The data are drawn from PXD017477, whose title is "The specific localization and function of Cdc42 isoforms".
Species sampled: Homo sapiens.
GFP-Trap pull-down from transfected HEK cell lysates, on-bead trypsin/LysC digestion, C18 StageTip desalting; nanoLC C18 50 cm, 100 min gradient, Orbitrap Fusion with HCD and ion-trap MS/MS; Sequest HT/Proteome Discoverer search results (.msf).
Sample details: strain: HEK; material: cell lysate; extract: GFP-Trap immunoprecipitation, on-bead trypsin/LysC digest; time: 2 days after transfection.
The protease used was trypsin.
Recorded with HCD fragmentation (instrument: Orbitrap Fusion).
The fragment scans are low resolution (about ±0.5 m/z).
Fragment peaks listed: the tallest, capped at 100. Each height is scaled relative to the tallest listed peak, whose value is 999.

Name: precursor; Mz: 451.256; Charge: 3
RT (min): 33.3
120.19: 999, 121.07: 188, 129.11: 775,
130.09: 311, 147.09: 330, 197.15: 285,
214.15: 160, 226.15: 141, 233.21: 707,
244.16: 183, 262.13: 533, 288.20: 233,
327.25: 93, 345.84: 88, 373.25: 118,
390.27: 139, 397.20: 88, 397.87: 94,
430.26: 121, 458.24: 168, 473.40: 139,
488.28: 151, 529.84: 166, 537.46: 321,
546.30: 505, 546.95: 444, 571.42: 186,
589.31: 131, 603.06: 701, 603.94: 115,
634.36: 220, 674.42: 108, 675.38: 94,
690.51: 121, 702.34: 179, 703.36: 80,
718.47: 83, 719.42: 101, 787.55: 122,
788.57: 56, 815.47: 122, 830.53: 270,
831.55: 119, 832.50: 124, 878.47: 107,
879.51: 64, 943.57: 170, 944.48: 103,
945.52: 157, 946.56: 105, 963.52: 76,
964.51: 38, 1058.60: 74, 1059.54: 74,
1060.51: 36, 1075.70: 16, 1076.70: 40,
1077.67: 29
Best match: FLGRPFPFKDK, firm
PTMs: none
Elemental formula: C67H98N16O14
Monoisotopic mass: 1350.7448 Da
Backbone bonds with an ion: 9 of 10
Order taken from the database: L2-G3
Assigned peaks:
120.19 imm. F
129.11 y1-H2O
147.09 y1
233.21 a2
244.16 y2-H2O or b2-NH3
262.13 y2
345.84 y8+++
373.25 y3-NH3
390.27 y3
546.30 y9++ or b9++
571.42 b5
603.06 y10++
634.36 y5
718.47 b6
815.47 b7
878.47 y7
879.51 y7 iso1
945.52 b8-NH3
946.56 b8-NH3 iso1